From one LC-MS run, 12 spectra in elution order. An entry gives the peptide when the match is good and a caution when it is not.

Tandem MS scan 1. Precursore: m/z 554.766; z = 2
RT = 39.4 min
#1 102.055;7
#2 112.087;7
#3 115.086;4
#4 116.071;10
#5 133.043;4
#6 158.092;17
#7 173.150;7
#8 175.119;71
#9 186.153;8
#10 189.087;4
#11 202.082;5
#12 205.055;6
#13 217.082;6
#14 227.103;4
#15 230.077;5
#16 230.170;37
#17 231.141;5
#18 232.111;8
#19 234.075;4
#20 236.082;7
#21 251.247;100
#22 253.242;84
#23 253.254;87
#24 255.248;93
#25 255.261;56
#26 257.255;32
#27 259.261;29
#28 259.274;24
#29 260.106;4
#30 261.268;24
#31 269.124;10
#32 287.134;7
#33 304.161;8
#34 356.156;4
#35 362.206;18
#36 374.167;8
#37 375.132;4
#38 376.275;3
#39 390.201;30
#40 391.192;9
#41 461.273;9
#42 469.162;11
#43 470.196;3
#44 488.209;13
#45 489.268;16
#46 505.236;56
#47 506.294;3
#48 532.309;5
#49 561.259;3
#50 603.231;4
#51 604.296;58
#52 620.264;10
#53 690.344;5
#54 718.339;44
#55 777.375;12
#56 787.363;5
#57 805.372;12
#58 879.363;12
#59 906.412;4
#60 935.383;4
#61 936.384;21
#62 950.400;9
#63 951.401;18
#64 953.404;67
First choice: [TMT6plex]-C[Carbamidomethyl]VDNSER
Assignment confidence: 99%
Lower-ranked matches: none found
Formula: C40[13C]4H74N13[15N]O17S; Monoisotopic mass: 1107.5182 Da; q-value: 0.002; Specificity: one end was not made by the enzyme
Ion assignments:
mz,ion
102.06,imm. E
112.09,imm. R-17
133.04,imm. C(cam)
158.09,y1-17
175.12,y1
230.17,tag ion
287.13,y2-17
304.16,y2
362.21,a1
374.17,y3-17
390.20,b1
391.19,y3
461.27,a2
488.21,y4-17
489.27,b2
505.24,y4
603.23,y5-17
604.30,b3
620.26,y5
690.34,a4
718.34,b4
777.38,a5
787.36,b5-18
805.37,b5

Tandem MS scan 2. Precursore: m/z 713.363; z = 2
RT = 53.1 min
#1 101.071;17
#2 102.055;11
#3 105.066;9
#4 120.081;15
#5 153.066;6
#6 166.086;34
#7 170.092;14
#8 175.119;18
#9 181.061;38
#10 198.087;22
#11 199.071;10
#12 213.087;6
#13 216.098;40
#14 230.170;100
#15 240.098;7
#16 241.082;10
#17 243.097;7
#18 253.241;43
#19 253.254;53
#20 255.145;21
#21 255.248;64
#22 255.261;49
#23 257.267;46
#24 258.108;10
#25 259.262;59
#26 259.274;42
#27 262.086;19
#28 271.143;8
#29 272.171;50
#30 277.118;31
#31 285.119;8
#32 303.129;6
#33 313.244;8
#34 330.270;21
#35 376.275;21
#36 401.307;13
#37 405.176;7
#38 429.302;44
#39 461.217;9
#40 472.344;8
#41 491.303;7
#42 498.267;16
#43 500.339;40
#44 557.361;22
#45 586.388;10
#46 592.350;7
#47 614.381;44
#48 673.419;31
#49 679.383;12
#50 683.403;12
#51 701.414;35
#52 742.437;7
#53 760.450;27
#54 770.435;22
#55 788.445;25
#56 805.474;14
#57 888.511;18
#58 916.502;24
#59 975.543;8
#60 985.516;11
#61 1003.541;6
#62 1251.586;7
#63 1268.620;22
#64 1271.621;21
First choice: K[TMT6plex]AAGGSSQSQEF
Assignment confidence: 98%
Lower-ranked matches: none found
Formula: C57[13C]4H97N16[15N]O22; Monoisotopic mass: 1424.7099 Da; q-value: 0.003
Ion assignments:
mz,ion
101.07,imm. Q
102.06,imm. E
120.08,imm. F
166.09,y1
230.17,tag ion
277.12,y2-18
285.12,internal SSQ-18
303.13,internal SSQ
330.27,a1
401.31,a2
405.18,y3-18
429.30,b2
472.34,a3
500.34,b3
557.36,b4
586.39,a5
614.38,b5
673.42,a6
683.40,b6-18
701.41,b6
760.45,a7
770.44,b7-18
788.45,b7
888.51,a8
916.50,b8
975.54,a9
1003.54,b9

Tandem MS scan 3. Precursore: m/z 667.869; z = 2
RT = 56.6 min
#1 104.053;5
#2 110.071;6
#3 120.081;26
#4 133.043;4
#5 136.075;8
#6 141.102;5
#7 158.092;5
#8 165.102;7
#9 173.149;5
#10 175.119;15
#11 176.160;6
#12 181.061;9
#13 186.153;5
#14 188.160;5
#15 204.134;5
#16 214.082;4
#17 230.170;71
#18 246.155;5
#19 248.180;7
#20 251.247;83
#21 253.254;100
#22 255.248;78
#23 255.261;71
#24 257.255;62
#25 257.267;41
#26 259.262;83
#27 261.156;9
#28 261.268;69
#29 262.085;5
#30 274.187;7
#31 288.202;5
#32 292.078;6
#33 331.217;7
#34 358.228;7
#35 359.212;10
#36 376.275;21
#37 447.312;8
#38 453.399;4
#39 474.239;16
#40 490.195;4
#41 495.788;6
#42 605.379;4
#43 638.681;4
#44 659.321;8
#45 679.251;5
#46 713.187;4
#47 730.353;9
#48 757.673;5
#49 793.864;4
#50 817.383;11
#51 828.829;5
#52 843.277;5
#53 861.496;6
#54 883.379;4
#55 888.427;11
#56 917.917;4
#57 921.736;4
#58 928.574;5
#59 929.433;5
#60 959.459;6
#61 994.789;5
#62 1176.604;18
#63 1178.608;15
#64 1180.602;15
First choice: [TMT6plex]-EN[Deamidated]GGAASAAK[TMT6plex]
Assignment confidence: 85%
Lower-ranked matches: none found
Formula: C50[13C]8H97N13[15N]2O20; Monoisotopic mass: 1333.7243 Da; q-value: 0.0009
Ion assignments:
mz,ion
230.17,tag ion
331.22,a1
359.21,b1
376.28,y1
447.31,y2
474.24,b2
605.38,y4
659.32,b5
730.35,b6
817.38,b7
861.50,y8
888.43,b8
959.46,b9

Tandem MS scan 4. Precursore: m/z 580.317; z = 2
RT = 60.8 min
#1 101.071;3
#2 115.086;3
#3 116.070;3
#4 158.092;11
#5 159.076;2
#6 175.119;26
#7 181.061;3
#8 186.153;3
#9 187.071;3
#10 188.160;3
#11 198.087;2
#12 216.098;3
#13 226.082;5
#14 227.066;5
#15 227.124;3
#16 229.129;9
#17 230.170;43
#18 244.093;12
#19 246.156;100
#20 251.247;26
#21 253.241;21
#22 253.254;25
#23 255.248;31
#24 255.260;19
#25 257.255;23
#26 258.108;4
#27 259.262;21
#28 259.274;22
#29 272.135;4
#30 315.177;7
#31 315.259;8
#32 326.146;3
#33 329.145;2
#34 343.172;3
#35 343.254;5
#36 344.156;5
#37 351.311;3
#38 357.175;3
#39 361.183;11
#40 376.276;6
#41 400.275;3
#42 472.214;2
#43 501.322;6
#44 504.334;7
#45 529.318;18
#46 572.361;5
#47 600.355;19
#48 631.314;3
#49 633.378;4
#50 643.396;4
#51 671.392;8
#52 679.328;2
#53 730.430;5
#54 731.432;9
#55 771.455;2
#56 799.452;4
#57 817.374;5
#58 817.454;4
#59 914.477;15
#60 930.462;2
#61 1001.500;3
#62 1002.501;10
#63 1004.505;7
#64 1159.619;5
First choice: [TMT6plex]-IGEAAQN[Deamidated]AR
Assignment confidence: 99%
Lower-ranked matches: none found
Formula: C45[13C]4H83N14[15N]O17; Monoisotopic mass: 1158.6196 Da; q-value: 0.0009
Ion assignments:
mz,ion
101.07,imm. Q
158.09,y1-17
159.08,internal GE-28
175.12,y1
187.07,internal GE
216.10,internal QN[Deamidated]-28
229.13,y2-17
230.17,tag ion
244.09,internal QN[Deamidated]
246.16,y2
258.11,internal GEA
315.26,a1
329.15,internal GEAA
343.17,y3-18
343.25,b1
344.16,y3-17
361.18,y3
400.28,b2
472.21,y4-17
501.32,a3
529.32,b3
572.36,a4
600.36,b4
631.31,y6
643.40,a5
671.39,b5
771.46,a6
799.45,b6
817.37,y8
914.48,b7
1159.62,parent

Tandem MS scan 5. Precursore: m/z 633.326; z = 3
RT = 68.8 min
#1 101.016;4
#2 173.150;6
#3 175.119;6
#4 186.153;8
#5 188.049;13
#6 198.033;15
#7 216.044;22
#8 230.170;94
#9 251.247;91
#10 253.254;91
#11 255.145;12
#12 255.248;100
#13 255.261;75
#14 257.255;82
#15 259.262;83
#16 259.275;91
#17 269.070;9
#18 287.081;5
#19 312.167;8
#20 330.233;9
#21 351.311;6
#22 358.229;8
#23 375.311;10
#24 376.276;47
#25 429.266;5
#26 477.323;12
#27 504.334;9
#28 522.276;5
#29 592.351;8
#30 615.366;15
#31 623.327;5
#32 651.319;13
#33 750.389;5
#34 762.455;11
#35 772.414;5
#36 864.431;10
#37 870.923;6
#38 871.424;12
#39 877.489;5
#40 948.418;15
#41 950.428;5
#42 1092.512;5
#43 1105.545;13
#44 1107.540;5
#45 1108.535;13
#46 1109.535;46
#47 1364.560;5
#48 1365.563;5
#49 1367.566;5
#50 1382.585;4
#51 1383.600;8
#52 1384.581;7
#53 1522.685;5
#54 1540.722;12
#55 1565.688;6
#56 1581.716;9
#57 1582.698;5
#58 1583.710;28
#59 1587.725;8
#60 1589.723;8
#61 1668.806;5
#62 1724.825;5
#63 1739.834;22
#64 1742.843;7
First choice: [TMT6plex]-QATQNPVDQSSDK[TMT6plex] with a sodium ion in place of a proton (+21.982 Da); the site is not settled
Assignment confidence: 25%
Lower-ranked matches: none found
Ion assignments:
mz,ion
230.17,tag ion
330.23,a1
358.23,b1
376.28,y1
429.27,b2
772.41,b5
1105.55,b8
1108.54,y8-18
1109.54,y8-17
1522.69,b12

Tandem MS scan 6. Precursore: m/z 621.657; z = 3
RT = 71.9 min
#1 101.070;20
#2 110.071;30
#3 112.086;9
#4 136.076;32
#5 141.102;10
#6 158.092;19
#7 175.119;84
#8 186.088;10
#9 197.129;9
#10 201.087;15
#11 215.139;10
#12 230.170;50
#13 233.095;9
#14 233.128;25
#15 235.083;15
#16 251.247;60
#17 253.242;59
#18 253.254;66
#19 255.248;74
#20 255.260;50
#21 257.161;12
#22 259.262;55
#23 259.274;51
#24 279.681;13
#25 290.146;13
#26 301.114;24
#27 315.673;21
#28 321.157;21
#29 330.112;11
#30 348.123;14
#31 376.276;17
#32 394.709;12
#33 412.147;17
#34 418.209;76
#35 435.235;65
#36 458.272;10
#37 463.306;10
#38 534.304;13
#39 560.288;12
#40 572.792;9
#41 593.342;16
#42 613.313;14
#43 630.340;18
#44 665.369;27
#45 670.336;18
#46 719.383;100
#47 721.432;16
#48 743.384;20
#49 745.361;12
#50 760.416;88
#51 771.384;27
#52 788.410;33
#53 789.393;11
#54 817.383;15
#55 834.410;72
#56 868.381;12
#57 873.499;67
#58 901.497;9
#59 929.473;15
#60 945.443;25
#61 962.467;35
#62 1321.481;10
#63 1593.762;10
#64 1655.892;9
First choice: [TMT6plex]-REN[Deamidated]GTIQN[Deamidated]GQVPYR
Assignment confidence: 95%
Lower-ranked matches: none found
Formula: C76[13C]4H128N23[15N]O27; Monoisotopic mass: 1861.9485 Da; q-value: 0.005
Ion assignments:
mz,ion
101.07,imm. Q
112.09,imm. R-17
136.08,imm. Y
158.09,y1-17
175.12,y1
230.17,tag ion
301.11,internal QN[Deamidated]G
315.67,b3(2+)
321.16,y2-17
394.71,b5(2+)
418.21,y3-17
435.24,y3
534.30,y4
572.79,b8(2+)
613.31,b3-17
630.34,b3
670.34,b4-17
719.38,y6
760.42,a5
771.38,b5-17
788.41,b5
817.38,y7-17
834.41,y7
873.50,a6
901.50,b6
945.44,y8-17
962.47,y8

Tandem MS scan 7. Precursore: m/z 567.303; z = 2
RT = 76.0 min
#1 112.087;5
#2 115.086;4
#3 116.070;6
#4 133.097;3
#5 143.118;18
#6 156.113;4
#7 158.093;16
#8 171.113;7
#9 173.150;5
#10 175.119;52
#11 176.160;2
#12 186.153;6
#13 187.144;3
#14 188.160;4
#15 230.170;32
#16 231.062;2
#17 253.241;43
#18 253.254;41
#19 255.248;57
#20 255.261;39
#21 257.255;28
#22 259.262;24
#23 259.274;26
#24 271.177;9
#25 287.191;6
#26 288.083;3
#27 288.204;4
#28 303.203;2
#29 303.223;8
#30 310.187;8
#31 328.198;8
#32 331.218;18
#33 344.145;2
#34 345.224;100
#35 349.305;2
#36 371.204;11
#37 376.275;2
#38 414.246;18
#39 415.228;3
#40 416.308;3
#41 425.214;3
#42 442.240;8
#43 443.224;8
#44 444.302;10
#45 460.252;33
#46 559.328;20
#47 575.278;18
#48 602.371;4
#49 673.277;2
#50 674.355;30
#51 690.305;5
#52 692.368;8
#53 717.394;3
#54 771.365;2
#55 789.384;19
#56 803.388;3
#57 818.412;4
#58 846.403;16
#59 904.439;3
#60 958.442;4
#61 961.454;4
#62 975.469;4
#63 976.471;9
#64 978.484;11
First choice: [TMT6plex]-TIDDN[Deamidated]GIR
Assignment confidence: 99%
Lower-ranked matches: none found
Formula: C44[13C]4H81N12[15N]O18; Monoisotopic mass: 1132.5927 Da; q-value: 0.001
Ion assignments:
mz,ion
112.09,imm. R-17
143.12,internal GI-28
158.09,y1-17
171.11,internal GI
175.12,y1
230.17,tag ion
231.06,internal DD
271.18,y2-17
288.08,internal DN[Deamidated]G
288.20,y2
303.22,a1
328.20,y3-17
331.22,b1
344.15,internal IDD
345.22,y3
416.31,a2
442.24,y4-18
443.22,y4-17
444.30,b2
460.25,y4
559.33,b3
575.28,y5
673.28,y6-17
674.36,b4
690.31,y6
771.37,b5-18
789.38,b5
803.39,y7
818.41,a6
846.40,b6

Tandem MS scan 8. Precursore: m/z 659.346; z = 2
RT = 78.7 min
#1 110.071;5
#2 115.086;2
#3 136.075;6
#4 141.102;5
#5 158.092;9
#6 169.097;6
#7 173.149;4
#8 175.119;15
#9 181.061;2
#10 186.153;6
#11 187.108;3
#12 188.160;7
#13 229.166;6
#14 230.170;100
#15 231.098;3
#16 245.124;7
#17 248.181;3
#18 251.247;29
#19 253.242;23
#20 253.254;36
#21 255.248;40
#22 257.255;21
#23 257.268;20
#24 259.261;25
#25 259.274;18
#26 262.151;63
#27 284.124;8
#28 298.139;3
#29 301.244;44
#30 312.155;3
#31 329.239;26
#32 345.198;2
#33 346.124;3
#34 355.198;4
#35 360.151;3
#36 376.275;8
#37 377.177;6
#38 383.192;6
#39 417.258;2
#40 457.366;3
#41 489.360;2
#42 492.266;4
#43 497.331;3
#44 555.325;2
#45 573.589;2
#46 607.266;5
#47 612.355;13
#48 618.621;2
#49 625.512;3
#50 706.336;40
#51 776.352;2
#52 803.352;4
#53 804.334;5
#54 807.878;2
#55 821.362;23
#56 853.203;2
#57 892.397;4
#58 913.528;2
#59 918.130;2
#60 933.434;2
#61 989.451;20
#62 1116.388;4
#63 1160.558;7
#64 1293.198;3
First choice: [TMT6plex]-VPAN[Deamidated]VTEDSR
Assignment confidence: 99%
Lower-ranked matches: none found
Formula: C52[13C]4H93N14[15N]O21; Monoisotopic mass: 1316.6775 Da; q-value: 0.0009
Ion assignments:
mz,ion
158.09,y1-17
175.12,y1
230.17,tag ion
245.12,y2-17
262.15,y2
284.12,internal PAN[Deamidated]
301.24,a1
329.24,b1
346.12,internal TED
360.15,y3-17
377.18,y3
383.19,internal PAN[Deamidated]V
497.33,b3
607.27,y5
612.36,b4
706.34,y6
803.35,y7-18
804.33,y7-17
821.36,y7
892.40,y8
989.45,y9

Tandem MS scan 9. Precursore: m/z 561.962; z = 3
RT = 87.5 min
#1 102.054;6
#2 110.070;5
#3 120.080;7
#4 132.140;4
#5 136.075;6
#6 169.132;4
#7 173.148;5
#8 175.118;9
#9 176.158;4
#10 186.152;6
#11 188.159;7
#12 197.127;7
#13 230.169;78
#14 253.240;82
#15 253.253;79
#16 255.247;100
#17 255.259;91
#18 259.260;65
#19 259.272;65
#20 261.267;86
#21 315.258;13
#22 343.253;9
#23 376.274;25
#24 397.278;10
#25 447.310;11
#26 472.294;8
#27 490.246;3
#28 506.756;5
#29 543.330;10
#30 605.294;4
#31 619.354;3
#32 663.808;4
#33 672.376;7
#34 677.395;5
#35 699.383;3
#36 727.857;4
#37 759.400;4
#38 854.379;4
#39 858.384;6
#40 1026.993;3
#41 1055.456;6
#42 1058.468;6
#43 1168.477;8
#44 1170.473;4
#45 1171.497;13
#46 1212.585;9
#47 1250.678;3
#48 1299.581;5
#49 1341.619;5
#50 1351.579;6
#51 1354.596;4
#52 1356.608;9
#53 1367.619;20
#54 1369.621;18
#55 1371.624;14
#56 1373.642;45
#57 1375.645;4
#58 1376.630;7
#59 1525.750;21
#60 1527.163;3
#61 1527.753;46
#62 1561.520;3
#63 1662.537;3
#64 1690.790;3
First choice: [TMT6plex]-LEAESPETEAK[TMT6plex] + a sodium ion in place of a proton (+21.982 Da) (site open)
Assignment confidence: 40%
Lower-ranked matches: none found
Ion assignments:
mz,ion
102.05,imm. E
230.17,tag ion
315.26,a1
343.25,b1
376.27,y1
447.31,y2
472.29,b2
506.76,y7(2+)
543.33,b3
672.38,b4
699.38,y4
759.40,b5
1212.59,y9
1341.62,y10

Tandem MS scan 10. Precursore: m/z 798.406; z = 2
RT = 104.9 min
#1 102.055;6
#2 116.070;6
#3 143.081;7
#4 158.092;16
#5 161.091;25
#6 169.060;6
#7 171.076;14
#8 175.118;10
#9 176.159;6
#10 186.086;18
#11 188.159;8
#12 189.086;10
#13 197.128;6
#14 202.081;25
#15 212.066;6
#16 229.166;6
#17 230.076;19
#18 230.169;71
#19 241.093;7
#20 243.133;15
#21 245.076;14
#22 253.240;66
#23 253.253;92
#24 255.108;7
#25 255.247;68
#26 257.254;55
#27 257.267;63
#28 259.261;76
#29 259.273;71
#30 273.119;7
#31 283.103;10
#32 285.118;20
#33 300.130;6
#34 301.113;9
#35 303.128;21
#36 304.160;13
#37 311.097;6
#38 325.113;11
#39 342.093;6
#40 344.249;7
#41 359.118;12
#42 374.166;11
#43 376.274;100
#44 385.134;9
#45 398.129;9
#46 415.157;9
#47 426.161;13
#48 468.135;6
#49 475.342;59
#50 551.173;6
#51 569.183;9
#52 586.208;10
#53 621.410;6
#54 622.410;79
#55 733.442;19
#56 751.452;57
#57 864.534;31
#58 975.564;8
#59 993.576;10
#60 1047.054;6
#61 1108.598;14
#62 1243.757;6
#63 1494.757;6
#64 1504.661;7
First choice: TSNANDELEFVK[TMT6plex]
Assignment confidence: 99%
Lower-ranked matches: none found
Formula: C66[13C]4H111N16[15N]O25; Monoisotopic mass: 1594.8042 Da; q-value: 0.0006
Ion assignments:
mz,ion
102.06,imm. E
161.09,a2
171.08,b2-18
189.09,b2
230.17,tag ion
255.11,internal SNA-18
273.12,internal SNA
285.12,b3-18
300.13,internal NAN
301.11,internal AND
303.13,b3
359.12,internal NDE
374.17,b4
376.27,y1
415.16,internal NAND
475.34,y2
586.21,b6-17
622.41,y3
733.44,y4-18
751.45,y4
864.53,y5
975.56,y6-18
993.58,y6
1108.60,y7
1494.76,y11

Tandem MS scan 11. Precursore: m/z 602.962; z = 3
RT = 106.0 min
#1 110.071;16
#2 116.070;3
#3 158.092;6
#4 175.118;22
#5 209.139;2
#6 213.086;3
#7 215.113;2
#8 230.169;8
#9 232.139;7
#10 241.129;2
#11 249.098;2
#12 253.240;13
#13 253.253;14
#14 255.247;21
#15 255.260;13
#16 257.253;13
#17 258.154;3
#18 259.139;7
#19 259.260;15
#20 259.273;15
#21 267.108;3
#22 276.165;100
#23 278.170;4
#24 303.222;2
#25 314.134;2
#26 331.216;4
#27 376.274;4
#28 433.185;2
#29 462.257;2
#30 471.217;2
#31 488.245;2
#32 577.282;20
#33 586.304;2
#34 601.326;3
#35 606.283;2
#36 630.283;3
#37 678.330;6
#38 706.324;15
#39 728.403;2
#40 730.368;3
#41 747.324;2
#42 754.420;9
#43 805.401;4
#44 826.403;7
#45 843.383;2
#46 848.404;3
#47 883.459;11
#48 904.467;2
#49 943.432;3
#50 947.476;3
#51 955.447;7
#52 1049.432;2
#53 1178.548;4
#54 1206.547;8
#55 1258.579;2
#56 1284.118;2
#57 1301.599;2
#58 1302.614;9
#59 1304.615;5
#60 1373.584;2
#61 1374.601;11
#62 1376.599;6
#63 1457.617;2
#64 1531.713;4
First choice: [TMT6plex]-TMDEHVIELPDTR + a sodium ion in place of a proton (+21.982 Da) (site open)
Assignment confidence: 90%
Lower-ranked matches: none found
Ion assignments:
mz,ion
110.07,imm. H
158.09,y1-17
175.12,y1
213.09,internal PD
230.17,tag ion
258.15,y2-18
259.14,y2-17
276.17,y2
303.22,a1
314.13,internal PDT
331.22,b1
433.19,b5(2+)
462.26,b2
471.22,y4-17
488.25,y4
577.28,b3
601.33,y5
730.37,y6
1206.55,b8
1531.71,b11

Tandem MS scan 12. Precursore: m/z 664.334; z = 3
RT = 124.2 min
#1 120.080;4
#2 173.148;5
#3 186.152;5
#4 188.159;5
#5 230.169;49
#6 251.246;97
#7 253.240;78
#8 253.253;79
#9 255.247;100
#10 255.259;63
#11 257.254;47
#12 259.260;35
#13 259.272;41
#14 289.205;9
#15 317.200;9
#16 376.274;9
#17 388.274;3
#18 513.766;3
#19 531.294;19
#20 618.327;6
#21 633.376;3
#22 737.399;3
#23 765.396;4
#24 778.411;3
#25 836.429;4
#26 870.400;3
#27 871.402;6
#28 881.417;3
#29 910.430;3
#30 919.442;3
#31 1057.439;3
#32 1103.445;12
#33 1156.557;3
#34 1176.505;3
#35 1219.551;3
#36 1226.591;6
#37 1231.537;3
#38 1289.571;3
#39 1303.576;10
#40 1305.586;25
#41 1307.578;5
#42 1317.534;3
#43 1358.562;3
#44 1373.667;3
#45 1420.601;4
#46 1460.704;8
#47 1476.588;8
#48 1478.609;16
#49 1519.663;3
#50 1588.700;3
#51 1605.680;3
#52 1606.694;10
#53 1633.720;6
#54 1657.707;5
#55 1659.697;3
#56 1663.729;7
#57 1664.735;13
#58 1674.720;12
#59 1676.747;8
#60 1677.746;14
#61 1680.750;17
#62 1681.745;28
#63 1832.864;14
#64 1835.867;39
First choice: [TMT6plex]-SVDSFAEIEEQEK[TMT6plex] + a sodium ion in place of a proton (+21.982 Da) (site open)
Assignment confidence: 40%
Lower-ranked matches: none found
Ion assignments:
mz,ion
120.08,imm. F
230.17,tag ion
289.21,a1
317.20,b1
376.27,y1
388.27,a2
513.77,y6(2+)
531.29,b3
618.33,b4
633.38,y3
737.40,a5
765.40,b5
836.43,b6
1226.59,y8
1373.67,y9
1460.70,y10

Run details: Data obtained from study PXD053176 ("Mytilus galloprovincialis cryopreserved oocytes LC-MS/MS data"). Source species: Mytilus galloprovincialis. The sample: material: oocytes; multiplexed conditions: seawater control, DMSO 1.5 M, ethylene glycol 1.5 M, each cryoprotectant with flash freezing or monitored slow freezing; fraction: 1. The proteins underwent trypsin digestion. MS instrument: LTQ Orbitrap Elite.